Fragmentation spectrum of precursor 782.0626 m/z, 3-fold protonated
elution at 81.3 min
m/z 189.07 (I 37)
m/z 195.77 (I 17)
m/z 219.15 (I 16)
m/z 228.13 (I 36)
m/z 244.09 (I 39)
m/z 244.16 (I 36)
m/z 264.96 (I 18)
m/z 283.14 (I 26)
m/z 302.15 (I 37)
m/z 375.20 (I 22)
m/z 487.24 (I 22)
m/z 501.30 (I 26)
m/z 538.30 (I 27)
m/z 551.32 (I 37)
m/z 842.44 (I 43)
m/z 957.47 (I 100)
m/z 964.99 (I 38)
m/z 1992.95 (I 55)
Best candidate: LNFVDSENIELLDQYYQLK, 90%
Chemical formula: C107H162N24O35; Error: +1.1 ppm; Explained intensity: 38%; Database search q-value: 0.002; Protein: Uncharacterized protein (CAALFM_C404760CA, A0A1D8PM63); Organism: Candida albicans; Order not shown by the fragments: L1-N2, V4-L12, Q14-Y15, Y16-K19
Interpreted peaks:
551.32 y4
842.44 y6 +QY
957.47 y7 +D
228.13 b2 +LN
375.20 b3 +F

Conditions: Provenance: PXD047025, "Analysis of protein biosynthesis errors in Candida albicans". Source organism: Candida albicans. Glass-bead lysis, then 12% SDS-PAGE with 8 gel fractions per lane and in-gel tryptic digestion. C18 nanoLC with a 92 min gradient on a Q Exactive, DDA top-10 HCD. Reinjections used exclusion lists of the most abundant peptides. Recorded for this sample: strain: T0; genotype: wild type; material: cells; medium: YPD; time: exponential phase (OD 1.0-1.5). Digestion was done with trypsin. These spectra were measured on Q Exactive.